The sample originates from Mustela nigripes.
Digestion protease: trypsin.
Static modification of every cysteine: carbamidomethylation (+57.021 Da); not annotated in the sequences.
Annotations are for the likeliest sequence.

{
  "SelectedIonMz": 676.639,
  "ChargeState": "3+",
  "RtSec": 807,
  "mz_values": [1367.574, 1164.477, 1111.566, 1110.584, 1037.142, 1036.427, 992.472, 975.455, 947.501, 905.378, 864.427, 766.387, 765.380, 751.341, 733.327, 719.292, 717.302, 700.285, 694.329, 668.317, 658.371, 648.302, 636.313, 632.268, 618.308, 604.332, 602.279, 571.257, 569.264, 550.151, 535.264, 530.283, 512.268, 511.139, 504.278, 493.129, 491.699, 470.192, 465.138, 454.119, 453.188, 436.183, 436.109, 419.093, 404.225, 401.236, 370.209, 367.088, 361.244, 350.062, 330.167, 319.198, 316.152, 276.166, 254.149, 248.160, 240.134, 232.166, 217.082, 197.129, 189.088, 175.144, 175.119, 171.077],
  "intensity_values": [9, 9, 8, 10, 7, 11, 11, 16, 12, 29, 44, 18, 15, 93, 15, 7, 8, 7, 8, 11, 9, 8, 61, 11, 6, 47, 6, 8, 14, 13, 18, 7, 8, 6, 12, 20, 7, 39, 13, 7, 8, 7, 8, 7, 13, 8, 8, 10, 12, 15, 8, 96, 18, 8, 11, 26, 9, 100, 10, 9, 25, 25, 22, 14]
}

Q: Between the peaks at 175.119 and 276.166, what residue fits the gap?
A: Delta = 101.047; match: threonine (T) (residue mass 101.048).

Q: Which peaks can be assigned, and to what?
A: 171.08 is b2-H2O; 175.12 is y1; 189.09 is b2; 276.17 is y2; 330.17 is internal IDT; 404.23 is y3; 453.19 is b8++; 535.26 is y4; 618.31 is y5-H2O; 636.31 is y5; 733.33 is y6-H2O; 751.34 is y6; 864.43 is y7; 905.38 is b8; 975.46 is y8-NH3; 992.47 is y8; 1036.43 is b9; 1164.48 is b10; 1367.57 is y11

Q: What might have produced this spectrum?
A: STDTQKEDMQIDTMQTR - very strong, 99%

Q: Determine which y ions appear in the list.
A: y1, y2, y3, y4, y5, y6, y7, y8 and y11.

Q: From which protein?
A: Membrane-spanning 4-domains subfamily A member 14 (MS4A14, A0A8U0N6J8, Mustela putorius), residues 772 to 788.